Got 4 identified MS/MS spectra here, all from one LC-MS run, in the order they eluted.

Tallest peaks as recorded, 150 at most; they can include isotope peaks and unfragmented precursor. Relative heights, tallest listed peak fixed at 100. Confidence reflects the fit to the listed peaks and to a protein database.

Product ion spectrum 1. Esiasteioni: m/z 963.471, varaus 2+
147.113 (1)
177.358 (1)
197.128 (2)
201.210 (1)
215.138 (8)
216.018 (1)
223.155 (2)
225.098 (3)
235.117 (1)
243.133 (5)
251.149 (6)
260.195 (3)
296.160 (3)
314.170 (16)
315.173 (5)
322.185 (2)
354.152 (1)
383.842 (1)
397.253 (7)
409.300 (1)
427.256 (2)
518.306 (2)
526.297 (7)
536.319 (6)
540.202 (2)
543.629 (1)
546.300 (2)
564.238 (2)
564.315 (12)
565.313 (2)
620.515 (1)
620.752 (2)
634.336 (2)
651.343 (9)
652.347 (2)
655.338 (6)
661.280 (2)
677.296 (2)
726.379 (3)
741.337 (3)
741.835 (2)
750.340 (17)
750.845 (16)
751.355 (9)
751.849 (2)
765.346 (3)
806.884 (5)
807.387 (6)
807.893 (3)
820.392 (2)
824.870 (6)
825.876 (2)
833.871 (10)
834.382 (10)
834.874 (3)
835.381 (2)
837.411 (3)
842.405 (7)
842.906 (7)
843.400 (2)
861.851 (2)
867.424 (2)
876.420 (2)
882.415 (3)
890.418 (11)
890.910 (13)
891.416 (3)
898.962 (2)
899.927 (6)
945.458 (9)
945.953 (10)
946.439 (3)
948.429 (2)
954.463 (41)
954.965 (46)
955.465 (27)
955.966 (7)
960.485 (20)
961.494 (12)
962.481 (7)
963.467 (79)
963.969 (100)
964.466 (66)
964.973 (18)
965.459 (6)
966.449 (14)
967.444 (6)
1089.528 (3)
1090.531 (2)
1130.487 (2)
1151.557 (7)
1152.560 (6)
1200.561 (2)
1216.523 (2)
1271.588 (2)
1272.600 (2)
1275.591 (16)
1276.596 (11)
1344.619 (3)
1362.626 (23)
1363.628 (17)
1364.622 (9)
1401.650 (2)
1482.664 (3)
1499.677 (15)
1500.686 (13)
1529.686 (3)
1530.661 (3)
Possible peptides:
- EIALHSGEEPHAEEHLK (firm)
Share of listed intensity explained: 84%; Organism: Homo sapiens; Observed mass: 1924.927 Da; Order not shown by the fragments: E1-I2, G7-E8, P10-H11
Ion assignments: 963.969 (p²⁺ iso1), 963.467 (p²⁺), 964.466 (p²⁺ iso2), 954.965 (p-H2O²⁺ iso1), 954.463 (p-H2O²⁺), 955.465 (p-H2O²⁺ iso2), 1362.626 (y12), 960.485 (y8), 964.973 (p²⁺ iso3), 750.340 (y13²⁺), 1363.628 (y12 iso1), 314.170 (b3), 1275.591 (y11), 750.845 (y13²⁺ iso1), 1499.677 (y13), 966.449 (b9), 1500.686 (y13 iso1), 961.494 (y8 iso1), 564.315 (b5), 890.418 (b16²⁺), 1276.596 (y11 iso1), 833.871 (b15²⁺), 651.343 (b6), 1364.622 (y12 iso2), 215.138 (a2), 842.405 (y15²⁺), 397.253 (y3), 842.906 (y15²⁺ iso1), 955.966 (p-H2O²⁺ iso3), 526.297 (y4), 536.319 (a5), 251.149 (int. LH), 824.870 (b15-H2O²⁺), 655.338 (y5), 967.444 (b9 iso1), 807.387 (y14²⁺ iso1), 315.173 (b3 iso1), 806.884 (y14²⁺), 243.133 (b2), 1529.686 (b14), 807.893 (y14²⁺ iso2), 260.195 (y2), 726.379 (y6), 765.346 (b14²⁺), 225.098 (int. HS), 1482.664 (y13-NH3), 1344.619 (y12-H2O), 837.411 (b8), 741.337 (y13-H2O²⁺), 296.160 (b3-H2O), 1089.528 (y9), 427.256 (b4), 1090.531 (y9 iso1), 843.400 (y15²⁺ iso2), 1271.588 (b12), 948.429 (b9-H2O), 1200.561 (b11), 1272.600 (b12 iso1), 652.347 (b6 iso1), 546.300 (b5-H2O), 322.185 (int. ALH), 564.238 (int. PHAEE), 741.835 (y13-H2O²⁺ iso1), 223.155 (int. LH-CO), 235.117 (int. PH), 147.113 (y1)

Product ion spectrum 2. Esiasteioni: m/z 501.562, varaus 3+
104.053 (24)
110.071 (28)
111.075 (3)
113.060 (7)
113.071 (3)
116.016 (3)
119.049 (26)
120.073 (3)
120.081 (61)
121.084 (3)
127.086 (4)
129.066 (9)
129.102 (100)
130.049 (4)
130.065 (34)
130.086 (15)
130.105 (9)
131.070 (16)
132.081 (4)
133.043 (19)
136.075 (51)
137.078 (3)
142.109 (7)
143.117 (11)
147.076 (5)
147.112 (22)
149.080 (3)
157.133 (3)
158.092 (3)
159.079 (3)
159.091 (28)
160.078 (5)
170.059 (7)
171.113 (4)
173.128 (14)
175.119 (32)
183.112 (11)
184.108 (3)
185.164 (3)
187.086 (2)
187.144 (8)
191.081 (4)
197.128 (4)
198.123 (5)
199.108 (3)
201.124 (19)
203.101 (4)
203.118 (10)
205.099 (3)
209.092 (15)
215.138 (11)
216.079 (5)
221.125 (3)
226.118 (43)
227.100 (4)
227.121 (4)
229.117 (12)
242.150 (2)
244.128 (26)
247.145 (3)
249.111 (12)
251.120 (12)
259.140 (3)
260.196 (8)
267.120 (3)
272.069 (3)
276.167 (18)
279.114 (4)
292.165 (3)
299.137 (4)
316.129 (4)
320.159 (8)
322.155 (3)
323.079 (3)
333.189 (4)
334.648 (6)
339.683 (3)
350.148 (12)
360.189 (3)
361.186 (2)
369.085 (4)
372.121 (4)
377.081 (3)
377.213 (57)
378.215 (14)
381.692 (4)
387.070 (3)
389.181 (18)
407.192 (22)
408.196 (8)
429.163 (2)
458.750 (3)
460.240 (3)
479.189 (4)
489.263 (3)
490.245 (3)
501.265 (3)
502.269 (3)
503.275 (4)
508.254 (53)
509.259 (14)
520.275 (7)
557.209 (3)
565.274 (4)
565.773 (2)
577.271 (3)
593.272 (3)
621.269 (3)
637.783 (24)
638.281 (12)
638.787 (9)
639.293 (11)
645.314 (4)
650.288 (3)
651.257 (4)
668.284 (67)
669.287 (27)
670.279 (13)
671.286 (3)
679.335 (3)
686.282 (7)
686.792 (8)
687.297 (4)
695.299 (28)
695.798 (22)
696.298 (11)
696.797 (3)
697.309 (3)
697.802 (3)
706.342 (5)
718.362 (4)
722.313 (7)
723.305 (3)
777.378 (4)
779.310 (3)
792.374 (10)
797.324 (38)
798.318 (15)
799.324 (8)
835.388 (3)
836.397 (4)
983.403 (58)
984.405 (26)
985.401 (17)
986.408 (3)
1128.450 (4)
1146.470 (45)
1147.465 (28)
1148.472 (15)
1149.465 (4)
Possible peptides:
- IDKYWEC(cam)MTTR (firm)
Share of listed intensity explained: 53%; Organism: Homo sapiens; Observed mass: 1501.664 Da; Order not shown by the fragments: none
Ion assignments: 668.284 (y5), 983.403 (y7), 377.213 (y3), 508.254 (y4), 136.075 (immonium Y), 1146.470 (y8), 797.324 (y6), 175.119 (y1), 1147.465 (y8 iso1), 695.299 (y10²⁺), 159.091 (immonium W), 669.287 (y5 iso1), 984.405 (y7 iso1), 244.128 (int. DK), 637.783 (y9²⁺), 104.053 (immonium M), 695.798 (y10²⁺ iso1), 407.192 (int. DKY), 133.043 (immonium C(cam)), 201.124 (a2), 276.167 (y2), 985.401 (y7 iso2), 1148.472 (y8 iso2), 509.259 (y4 iso1), 378.215 (y3 iso1), 638.281 (y9²⁺ iso1), 229.117 (b2), 350.148 (int. YW), 696.298 (y10²⁺ iso2), 639.293 (y9²⁺ iso3), 638.787 (y9²⁺ iso2), 408.196 (int. DKY iso1), 520.275 (b4), 334.648 (y5²⁺), 651.257 (y5-NH3), 1149.465 (y8 iso3), 316.129 (int. WE), 1128.450 (y8-H2O), 203.101 (int. TT), 479.189 (int. YWE), 292.165 (int. KY), 158.092 (y1-NH3), 360.189 (y3-NH3), 696.797 (y10²⁺ iso3), 137.078 (immonium Y iso1), 986.408 (y7 iso3), 490.245 (y4-H2O), 593.272 (int. DKYW), 322.155 (int. YW-CO), 259.140 (y2-NH3), 779.310 (y6-H2O)

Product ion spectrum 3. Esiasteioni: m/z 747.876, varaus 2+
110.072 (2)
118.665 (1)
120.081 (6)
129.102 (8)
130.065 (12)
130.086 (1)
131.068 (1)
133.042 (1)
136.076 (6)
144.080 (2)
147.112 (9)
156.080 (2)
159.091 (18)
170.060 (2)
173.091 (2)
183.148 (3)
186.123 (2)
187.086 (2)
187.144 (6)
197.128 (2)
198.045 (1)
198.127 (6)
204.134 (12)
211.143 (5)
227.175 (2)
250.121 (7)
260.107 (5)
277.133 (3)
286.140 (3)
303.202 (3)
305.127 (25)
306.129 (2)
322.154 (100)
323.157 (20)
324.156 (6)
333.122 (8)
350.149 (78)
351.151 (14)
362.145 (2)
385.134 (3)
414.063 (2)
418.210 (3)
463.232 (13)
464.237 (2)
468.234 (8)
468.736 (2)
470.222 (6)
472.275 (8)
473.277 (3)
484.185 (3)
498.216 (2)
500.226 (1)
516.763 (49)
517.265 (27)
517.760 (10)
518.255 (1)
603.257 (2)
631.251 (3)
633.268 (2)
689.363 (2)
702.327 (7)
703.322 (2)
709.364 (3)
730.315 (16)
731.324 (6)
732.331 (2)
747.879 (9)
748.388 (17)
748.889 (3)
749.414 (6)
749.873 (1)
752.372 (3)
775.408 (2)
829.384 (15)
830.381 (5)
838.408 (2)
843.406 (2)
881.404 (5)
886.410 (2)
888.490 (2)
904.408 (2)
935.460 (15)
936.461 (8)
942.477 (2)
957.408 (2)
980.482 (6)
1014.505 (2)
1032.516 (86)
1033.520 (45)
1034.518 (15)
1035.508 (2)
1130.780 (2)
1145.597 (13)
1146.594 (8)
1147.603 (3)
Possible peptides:
- WYLPPEC(cam)FVVGK (firm)
Share of listed intensity explained: 72%; Observed mass: 1493.737 Da; Order not shown by the fragments: W1-Y2, C7-V9
Ion assignments: 322.154 (a2), 1032.516 (y9), 350.149 (b2), 516.763 (y9²⁺), 1033.520 (y9 iso1), 517.265 (y9²⁺ iso1), 323.157 (a2 iso1), 159.091 (immonium W), 730.315 (int. PPEC(cam)FV), 935.460 (y8), 1034.518 (y9 iso2), 351.151 (b2 iso1), 1145.597 (y10), 463.232 (b3), 204.134 (y2), 147.112 (y1), 936.461 (y8 iso1), 468.234 (y8²⁺), 129.102 (y1-H2O), 1146.594 (y10 iso1), 120.081 (immonium F), 136.076 (immonium Y), 324.156 (int. PPE), 731.324 (int. PPEC(cam)FV iso1), 211.143 (int. LP), 303.202 (y3), 484.185 (int. PPEC(cam)), 183.148 (int. LP-CO), 709.364 (y6), 631.251 (int. PPEC(cam)F), 1147.603 (y10 iso2), 732.331 (int. PEC(cam)FVV), 633.268 (int. PEC(cam)FV), 1014.505 (y9-H2O), 468.736 (y8²⁺ iso1), 464.237 (b3 iso1), 186.123 (y2-H2O), 838.408 (y7), 133.042 (immonium C(cam)), 130.086 (y1-NH3)

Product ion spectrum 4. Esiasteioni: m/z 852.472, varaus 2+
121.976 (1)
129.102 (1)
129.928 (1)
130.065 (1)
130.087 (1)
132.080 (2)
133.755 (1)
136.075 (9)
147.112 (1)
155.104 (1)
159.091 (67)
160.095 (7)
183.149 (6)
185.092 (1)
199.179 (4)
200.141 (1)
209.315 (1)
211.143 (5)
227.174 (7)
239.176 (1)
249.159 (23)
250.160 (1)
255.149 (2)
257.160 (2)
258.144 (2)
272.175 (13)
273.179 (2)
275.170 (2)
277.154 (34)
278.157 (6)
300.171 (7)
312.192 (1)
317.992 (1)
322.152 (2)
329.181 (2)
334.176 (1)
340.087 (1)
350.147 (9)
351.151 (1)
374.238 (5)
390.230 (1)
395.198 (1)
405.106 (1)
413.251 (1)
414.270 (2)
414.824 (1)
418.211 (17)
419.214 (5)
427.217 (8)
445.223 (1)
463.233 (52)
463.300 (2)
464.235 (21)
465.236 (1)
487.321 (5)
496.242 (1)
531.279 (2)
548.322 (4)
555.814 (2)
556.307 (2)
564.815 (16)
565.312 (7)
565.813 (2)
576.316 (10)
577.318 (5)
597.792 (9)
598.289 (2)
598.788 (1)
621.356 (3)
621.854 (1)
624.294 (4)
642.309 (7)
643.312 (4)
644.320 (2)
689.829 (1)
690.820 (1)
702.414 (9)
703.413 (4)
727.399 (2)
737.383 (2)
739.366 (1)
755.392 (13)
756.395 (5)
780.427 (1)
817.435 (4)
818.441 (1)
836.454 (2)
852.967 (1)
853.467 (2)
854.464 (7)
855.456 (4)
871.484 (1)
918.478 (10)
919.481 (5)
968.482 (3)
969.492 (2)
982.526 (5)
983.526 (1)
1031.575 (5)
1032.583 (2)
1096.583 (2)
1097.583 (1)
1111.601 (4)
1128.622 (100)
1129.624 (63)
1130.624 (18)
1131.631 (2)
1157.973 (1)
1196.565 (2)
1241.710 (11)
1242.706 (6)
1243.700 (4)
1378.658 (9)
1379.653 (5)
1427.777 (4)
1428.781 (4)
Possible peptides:
- IYWLPLTDSQIVQK (firm)
Share of listed intensity explained: 80%; Organism: Homo sapiens; Observed mass: 1702.929 Da; Order not shown by the fragments: I1-Y2, S9-Q10
Ion assignments: 1128.622 (y10), 159.091 (immonium W), 1129.624 (y10 iso1), 463.233 (b3), 277.154 (b2), 249.159 (a2), 464.235 (b3 iso1), 1130.624 (y10 iso2), 564.815 (y10²⁺), 272.175 (int. WL-CO), 1241.710 (y11), 576.316 (b4), 918.478 (y8), 136.075 (immonium Y), 350.147 (int. YW), 702.414 (y6), 427.217 (int. PLTD), 300.171 (int. WL), 642.309 (int. PLTDSQ), 565.312 (y10²⁺ iso1), 160.095 (immonium W iso1), 1242.706 (y11 iso1), 278.157 (b2 iso1), 183.149 (int. LP-CO), 487.321 (y4), 577.318 (b4 iso1), 919.481 (y8 iso1), 374.238 (y3), 211.143 (int. LP), 1031.575 (y9), 817.435 (y7), 1111.601 (y10-NH3), 548.322 (a4), 1428.781 (y12 iso1), 1243.700 (y11 iso2), 1427.777 (y12), 643.312 (int. PLTDSQ iso1), 703.413 (y6 iso1), 621.356 (y11²⁺), 556.307 (y10-NH3²⁺), 322.152 (int. YW-CO), 275.170 (y2), 329.181 (int. SQI), 565.813 (y10²⁺ iso2), 273.179 (int. WL-CO iso1), 258.144 (y2-NH3), 1131.631 (y10 iso3), 257.160 (y2-H2O), 644.320 (int. PLTDSQ iso2), 1032.583 (y9 iso1), 555.814 (y10-H2O²⁺), 147.112 (y1), 445.223 (b3-H2O), 312.192 (int. PLT), 250.160 (a2 iso1), 818.441 (y7 iso1), 465.236 (b3 iso2), 351.151 (int. YW iso1), 621.854 (y11²⁺ iso1), 129.102 (y1-H2O), 130.087 (y1-NH3)

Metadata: The sample derives from Homo sapiens. Recorded for this sample: strain: K562; treatment: none (nuclear proteome); extract: nuclear extract, FASP digest; method: label-free, SAX fractionation; fraction: SAX pH 6. Method used for fragmentation: HCD.